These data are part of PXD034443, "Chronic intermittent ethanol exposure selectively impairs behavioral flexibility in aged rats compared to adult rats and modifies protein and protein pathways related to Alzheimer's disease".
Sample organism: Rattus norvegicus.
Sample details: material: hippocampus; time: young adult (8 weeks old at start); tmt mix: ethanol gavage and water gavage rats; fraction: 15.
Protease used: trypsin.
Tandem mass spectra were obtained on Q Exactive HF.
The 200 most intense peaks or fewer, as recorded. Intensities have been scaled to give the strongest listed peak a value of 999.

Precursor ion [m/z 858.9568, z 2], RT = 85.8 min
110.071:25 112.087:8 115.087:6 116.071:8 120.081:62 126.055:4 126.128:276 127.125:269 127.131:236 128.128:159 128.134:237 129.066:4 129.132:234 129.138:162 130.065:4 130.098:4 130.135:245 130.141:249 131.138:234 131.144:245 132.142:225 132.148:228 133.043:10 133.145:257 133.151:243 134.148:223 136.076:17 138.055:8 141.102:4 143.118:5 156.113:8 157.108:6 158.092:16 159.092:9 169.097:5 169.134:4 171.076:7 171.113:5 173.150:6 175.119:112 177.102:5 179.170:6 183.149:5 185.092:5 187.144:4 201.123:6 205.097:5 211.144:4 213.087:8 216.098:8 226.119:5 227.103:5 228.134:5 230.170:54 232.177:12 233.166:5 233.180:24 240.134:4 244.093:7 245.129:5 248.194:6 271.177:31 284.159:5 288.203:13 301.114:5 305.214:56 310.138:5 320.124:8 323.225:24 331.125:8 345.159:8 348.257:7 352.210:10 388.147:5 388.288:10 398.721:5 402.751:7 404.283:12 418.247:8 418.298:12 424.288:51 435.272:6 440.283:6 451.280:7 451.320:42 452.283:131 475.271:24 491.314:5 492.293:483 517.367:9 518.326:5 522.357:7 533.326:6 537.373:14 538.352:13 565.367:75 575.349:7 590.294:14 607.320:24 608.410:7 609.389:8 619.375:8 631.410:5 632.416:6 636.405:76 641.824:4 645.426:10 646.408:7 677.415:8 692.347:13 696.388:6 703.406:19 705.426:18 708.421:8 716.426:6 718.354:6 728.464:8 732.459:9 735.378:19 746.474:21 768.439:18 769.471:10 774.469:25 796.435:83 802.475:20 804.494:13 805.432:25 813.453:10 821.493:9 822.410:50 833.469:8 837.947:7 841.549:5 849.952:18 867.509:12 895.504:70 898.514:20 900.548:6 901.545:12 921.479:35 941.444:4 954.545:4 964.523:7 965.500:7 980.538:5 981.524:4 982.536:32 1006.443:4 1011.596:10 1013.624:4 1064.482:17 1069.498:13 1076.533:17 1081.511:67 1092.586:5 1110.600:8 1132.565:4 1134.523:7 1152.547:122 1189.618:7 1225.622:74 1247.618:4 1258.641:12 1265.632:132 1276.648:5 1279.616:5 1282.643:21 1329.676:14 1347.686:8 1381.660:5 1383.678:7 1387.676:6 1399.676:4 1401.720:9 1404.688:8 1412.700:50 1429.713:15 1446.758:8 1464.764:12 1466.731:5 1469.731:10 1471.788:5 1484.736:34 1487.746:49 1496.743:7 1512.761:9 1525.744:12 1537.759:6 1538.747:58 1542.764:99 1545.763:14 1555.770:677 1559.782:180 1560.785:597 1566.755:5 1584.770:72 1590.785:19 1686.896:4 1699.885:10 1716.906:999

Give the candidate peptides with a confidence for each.
(tmtpro)-FLAC(cam)VSQDGFLR
Assignment confidence: 0.99

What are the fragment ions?
parent 1716.906, y4 492.293, reporter ion 126.128, reporter ion 127.125, reporter ion 133.145, reporter ion 130.141, reporter ion 130.135, reporter ion 131.144, reporter ion 133.151, reporter ion 128.134, reporter ion 127.131, reporter ion 129.132, reporter ion 131.138, reporter ion 132.148, reporter ion 132.142, reporter ion 134.148, reporter ion 129.138, reporter ion 128.128, y11 1265.632, b1 452.283, y10 1152.547, y1 175.119, b4 796.435, b3 636.405, b2 565.367, b8 1225.622, b5 895.504, y9 1081.511, imm(F) 120.081, whole tag 305.214, a1 424.288, y7 822.410, y8 921.479, b6 982.536, y2-17 271.177, y5 607.320, y4-17 475.271, b9 1282.643, y6 735.378, parent-18^2+ 849.952, a4 768.439, y9-17 1064.482, y1-17 158.092, b10 1429.713, a2 537.373, y5-17 590.294, y2 288.203, a5 867.509, imm(C(cam)) 133.043, a10 1401.720, internal SQD 331.125, y3-17 418.247, b7 1110.600, internal DGF 320.124, internal LAC(cam) 345.159, imm(R-17) 112.087, b6-18 964.523, a3 608.410, y6-17 718.354, y3 435.272, y1-18 157.108, b7-18 1092.586, internal SQDG 388.147, internal QDG 301.114, y11-18 1247.618, a6 954.545
Likely co-fragmented peptide: (tmtpro)-EEEIPETISFEM(ox)LDAAK(tmtpro)/3 at m/z 859.45, with y1 451.320, y2 522.357, b3 692.347, y4 708.421, b4 805.432, b7 1132.565